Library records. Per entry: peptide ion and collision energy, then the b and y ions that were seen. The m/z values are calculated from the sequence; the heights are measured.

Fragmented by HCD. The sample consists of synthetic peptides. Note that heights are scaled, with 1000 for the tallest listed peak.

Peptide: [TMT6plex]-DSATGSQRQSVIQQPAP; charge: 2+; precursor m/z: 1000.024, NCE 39
116.071: 550 <y1>
187.108: 390 <y2>
284.160: 310 <y3>
345.197: 680 <b1>
432.229: 230 <b2>
503.266: 290 <b3>
516.767: 120 <b8(2+)>
580.797: 50 <b9(2+)>
604.314: 190 <b4>
624.312: 400 <b10(2+)>
661.335: 160 <b5>
673.847: 580 <b11(2+)>
730.389: 400 <b12(2+)>
748.367: 100 <b6>
794.418: 1000 <b13(2+)>
858.447: 840 <b14(2+)>
876.426: 140 <b7>
906.974: 130 <b15(2+)>
942.492: 180 <b16(2+)>
1032.527: 40 <b8>
1160.586: 40 <b9>
1247.618: 50 <b10>
1346.686: 70 <b11>
1395.734: 40 <y13>
1459.770: 90 <b12>
1587.829: 140 <b13>
1654.851: 110 <y16>
1715.887: 40 <b14>

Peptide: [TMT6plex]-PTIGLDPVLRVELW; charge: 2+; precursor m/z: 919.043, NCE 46
205.097: 160 <y1>
318.181: 70 <y2>
428.271: 720 <b2>
541.355: 270 <b3>
598.376: 450 <b4>
646.400: 20 <b10(2+)>
702.393: 70 <y5>
711.460: 180 <b5>
815.477: 40 <y6>
826.487: 990 <b6>
914.546: 20 <y7>
923.540: 40 <b7>
1011.599: 1000 <y8>
1022.608: 70 <b8>
1135.692: 10 <b9>

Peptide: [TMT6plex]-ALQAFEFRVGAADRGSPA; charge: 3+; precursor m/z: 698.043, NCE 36
187.108: 590 <y2>
274.140: 30 <y3>
301.207: 220 <b1>
414.291: 160 <b2>
487.262: 300 <y5>
528.781: 30 <y11(2+)>
542.350: 200 <b3>
596.837: 200 <b8(2+)>
602.315: 1000 <y12(2+)>
613.387: 350 <b4>
666.836: 20 <y13(2+)>
673.326: 70 <y7>
674.882: 20 <b10(2+)>
710.401: 60 <b11(2+)>
740.371: 30 <y14(2+)>
744.363: 50 <y8>
745.919: 60 <b12(2+)>
760.456: 220 <b5>
775.889: 70 <y15(2+)>
801.385: 320 <y9>
803.433: 300 <b13(2+)>
839.918: 90 <y16(2+)>
889.498: 420 <b6>
896.460: 150 <y17(2+)>
900.453: 260 <y10>
909.994: 20 <b15(2+)>
1036.567: 40 <b7>

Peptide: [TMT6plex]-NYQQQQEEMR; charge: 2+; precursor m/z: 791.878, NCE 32
175.119: 650 <y1>
306.159: 1000 <y2>
344.213: 600 <b1>
435.202: 310 <y3>
507.276: 390 <b2>
635.335: 460 <b3>
692.303: 140 <y5>
763.394: 370 <b4>
820.362: 160 <y6>
891.452: 380 <b5>
948.420: 250 <y7>
1019.511: 240 <b6>
1076.479: 360 <y8>
1148.553: 360 <b7>
1239.542: 500 <y9>
1277.596: 690 <b8>
1408.636: 330 <b9>

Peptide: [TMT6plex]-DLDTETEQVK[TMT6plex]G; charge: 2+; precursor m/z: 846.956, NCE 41
345.197: 650 <b1>
433.297: 410 <y2>
458.281: 220 <b2>
532.366: 230 <y3>
573.308: 1000 <b3>
660.424: 220 <y4>
674.356: 180 <b4>
789.467: 120 <y5>
803.398: 390 <b5>
890.514: 140 <y6>
904.446: 250 <b6>
1019.557: 60 <y7>
1033.489: 380 <b7>
1120.605: 150 <y8>
1161.547: 400 <b8>
1260.616: 140 <b9>
1348.716: 50 <y10>

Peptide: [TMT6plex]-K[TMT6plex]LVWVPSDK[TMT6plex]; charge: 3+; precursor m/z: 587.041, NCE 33
294.218: 50 <b1(2+)>
338.197: 340 <y4(2+)>
350.760: 180 <b2(2+)>
376.276: 220 <y1>
387.732: 20 <y5(2+)>
400.294: 670 <b3(2+)>
491.303: 70 <y2>
493.334: 1000 <b4(2+)>
542.868: 960 <b5(2+)>
578.335: 170 <y3>
634.910: 10 <b7(2+)>
675.387: 1000 <y4>
692.424: 60 <b8(2+)>
700.512: 20 <b2>
774.456: 100 <y5>
799.581: 70 <b3>
960.535: 70 <y6>
985.660: 70 <b4>
1084.728: 60 <b5>

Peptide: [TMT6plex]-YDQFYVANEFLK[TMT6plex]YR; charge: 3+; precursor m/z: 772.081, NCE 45
175.119: 340 <y1>
338.182: 120 <y2>
393.234: 220 <b1>
404.766: 20 <y4(2+)>
478.300: 70 <y5(2+)>
508.260: 950 <b2>
542.821: 10 <y6(2+)>
636.319: 1000 <b3>
684.896: 20 <y9(2+)>
695.440: 60 <y3>
783.387: 680 <b4>
808.524: 30 <y4>
946.451: 250 <b5>
955.593: 80 <y5>
1045.519: 70 <b6>
1084.635: 30 <y6>
1116.556: 30 <b7>
1198.678: 50 <y7>
1269.715: 80 <y8>
1359.642: 20 <b9>
1368.784: 50 <y9>
1531.847: 10 <y10>

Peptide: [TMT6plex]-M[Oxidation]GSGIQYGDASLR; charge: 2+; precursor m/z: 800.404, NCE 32
175.119: 290 <y1>
288.203: 40 <y2>
375.235: 40 <y3>
377.206: 100 <b1>
434.227: 20 <b2>
446.272: 1000 <y4>
521.259: 30 <b3>
561.299: 20 <y5>
578.281: 30 <b4>
618.321: 60 <y6>
691.365: 80 <b5>
781.384: 70 <y7>
819.423: 100 <b6>
909.442: 80 <y8>
982.487: 30 <b7>
1022.527: 20 <y9>
1079.548: 100 <y10>
1154.535: 120 <b9>
1166.580: 50 <y11>
1223.601: 210 <y12>
1225.572: 20 <b10>
1312.604: 20 <b11>
1425.688: 20 <b12>

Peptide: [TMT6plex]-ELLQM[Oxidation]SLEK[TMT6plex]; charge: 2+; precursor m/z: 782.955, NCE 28
359.213: 1000 <b1>
376.276: 1000 <y1>
472.297: 800 <b2>
505.318: 400 <y2>
585.381: 1000 <b3>
618.402: 200 <y3>
705.434: 600 <y4>
713.440: 800 <b4>
852.470: 400 <y5>
980.528: 200 <y6>
1189.634: 200 <b8>

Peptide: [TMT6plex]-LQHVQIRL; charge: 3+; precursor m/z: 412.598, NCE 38
132.102: 48 <y1>
288.203: 107 <y2>
304.690: 131 <b3(2+)>
343.254: 452 <b1>
354.224: 24 <b4(2+)>
383.240: 24 <y6(2+)>
401.287: 107 <y3>
418.253: 12 <b5(2+)>
471.313: 1000 <b2>
529.346: 405 <y4>
608.372: 190 <b3>
628.414: 238 <y5>
765.473: 48 <y6>

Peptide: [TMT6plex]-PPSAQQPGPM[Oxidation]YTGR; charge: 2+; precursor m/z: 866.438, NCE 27
175.119: 90 <y1>
232.140: 70 <y2>
327.223: 70 <b1>
333.188: 60 <y3>
496.251: 50 <y4>
511.308: 100 <b3>
582.345: 120 <b4>
710.403: 210 <b5>
740.340: 50 <y6>
797.361: 30 <y7>
838.462: 1000 <b6>
894.414: 370 <y8>
992.536: 100 <b8>
1022.472: 60 <y9>
1150.531: 40 <y10>
1399.688: 30 <b11>
1405.653: 130 <y13>
1557.757: 30 <b13>

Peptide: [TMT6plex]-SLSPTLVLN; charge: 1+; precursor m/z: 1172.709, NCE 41
133.061: 10 <y1>
246.145: 30 <y2>
317.202: 1000 <b1>
430.286: 770 <b2>
517.318: 980 <b3>
614.371: 50 <b4>
715.419: 610 <b5>
828.503: 230 <b6>
927.571: 50 <b7>